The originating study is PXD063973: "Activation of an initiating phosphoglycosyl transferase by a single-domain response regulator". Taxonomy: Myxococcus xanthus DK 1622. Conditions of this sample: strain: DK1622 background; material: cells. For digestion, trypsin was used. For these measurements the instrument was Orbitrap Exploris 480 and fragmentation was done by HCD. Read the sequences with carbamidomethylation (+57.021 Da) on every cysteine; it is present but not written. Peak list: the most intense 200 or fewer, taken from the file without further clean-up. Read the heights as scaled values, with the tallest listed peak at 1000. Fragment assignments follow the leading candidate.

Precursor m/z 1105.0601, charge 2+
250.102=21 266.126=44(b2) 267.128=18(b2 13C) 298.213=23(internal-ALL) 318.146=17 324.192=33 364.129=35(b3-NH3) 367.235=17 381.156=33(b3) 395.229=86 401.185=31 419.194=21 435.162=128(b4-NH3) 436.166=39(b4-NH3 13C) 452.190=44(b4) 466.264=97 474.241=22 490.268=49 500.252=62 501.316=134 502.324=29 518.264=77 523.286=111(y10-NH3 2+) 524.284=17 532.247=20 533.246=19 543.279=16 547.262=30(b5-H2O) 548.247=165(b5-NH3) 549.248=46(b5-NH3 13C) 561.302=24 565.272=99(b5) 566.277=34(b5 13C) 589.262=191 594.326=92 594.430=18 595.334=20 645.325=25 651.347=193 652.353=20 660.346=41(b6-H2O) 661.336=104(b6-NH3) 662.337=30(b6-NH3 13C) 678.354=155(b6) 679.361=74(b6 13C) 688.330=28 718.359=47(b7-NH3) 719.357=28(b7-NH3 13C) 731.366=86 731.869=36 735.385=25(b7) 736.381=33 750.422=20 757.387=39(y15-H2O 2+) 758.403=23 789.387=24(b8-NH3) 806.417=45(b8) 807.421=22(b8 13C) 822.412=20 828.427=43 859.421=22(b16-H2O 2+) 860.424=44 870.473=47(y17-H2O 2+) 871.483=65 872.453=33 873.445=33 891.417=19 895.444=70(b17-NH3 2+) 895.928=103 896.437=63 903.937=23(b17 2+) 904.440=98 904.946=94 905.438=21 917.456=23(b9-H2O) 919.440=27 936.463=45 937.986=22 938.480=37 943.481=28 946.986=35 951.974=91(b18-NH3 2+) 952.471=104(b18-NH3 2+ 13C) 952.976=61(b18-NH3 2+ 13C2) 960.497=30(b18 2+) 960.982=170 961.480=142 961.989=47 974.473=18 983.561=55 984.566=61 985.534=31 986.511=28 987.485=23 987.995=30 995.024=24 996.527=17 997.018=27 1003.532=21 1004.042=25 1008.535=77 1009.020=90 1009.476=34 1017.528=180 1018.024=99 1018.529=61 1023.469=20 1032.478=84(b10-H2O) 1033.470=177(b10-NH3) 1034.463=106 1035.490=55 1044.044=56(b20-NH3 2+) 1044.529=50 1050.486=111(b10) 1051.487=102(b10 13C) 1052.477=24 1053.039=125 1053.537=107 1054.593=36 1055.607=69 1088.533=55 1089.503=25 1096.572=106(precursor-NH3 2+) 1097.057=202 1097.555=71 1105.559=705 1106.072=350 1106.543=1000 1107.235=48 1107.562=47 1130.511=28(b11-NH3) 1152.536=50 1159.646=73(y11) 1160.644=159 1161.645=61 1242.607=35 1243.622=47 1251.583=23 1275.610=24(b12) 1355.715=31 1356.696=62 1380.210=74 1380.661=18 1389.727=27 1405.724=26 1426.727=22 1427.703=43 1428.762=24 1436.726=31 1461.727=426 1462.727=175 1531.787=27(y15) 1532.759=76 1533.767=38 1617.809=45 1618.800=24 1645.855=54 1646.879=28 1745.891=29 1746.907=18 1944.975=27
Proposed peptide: QHDALLGAEDPKLSEMALLAS, probability 0.99
Formula: C95H157N25O33S | Matched intensity: 25% | Backbone bonds with an ion: 11 of 20 | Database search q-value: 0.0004 | Organism: Myxococcus xanthus